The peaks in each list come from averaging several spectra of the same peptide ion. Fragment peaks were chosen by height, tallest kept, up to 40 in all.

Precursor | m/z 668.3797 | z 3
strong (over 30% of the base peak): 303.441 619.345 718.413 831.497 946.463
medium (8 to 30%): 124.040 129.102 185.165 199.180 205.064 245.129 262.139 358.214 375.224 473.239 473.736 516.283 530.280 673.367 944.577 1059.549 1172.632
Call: GM[Oxidation]INKLSADLLIVPFIDK
Estimated probability: 99%
Calculated monoisotopic mass: 2002.1173 Da
Stretches of unproven order: G1-M2, I3-L6, S7-D9, P14-F15, D17-K18
Fragment assignments:
- 262.139: y2 +DK
- 375.224: y3 +I
- 619.345: y5 +PF
- 718.413: y6 +V
- 831.497: y7 +I
- 944.577: y8 +L
- 205.064: b2 +GM[Oxidation]
- 673.367: b6
- 946.463: b9 +SAD
- 473.736: b9^2
- 1059.549: b10 +L
- 530.280: b10^2
- 1172.632: b11 +L
- 129.102: y1-H2O
- 245.129: int. PF
- 358.214: int. PFI
- 473.239: int. PFID

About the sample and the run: Species sampled: Escherichia coli. MS/MS fragmentation: HCD.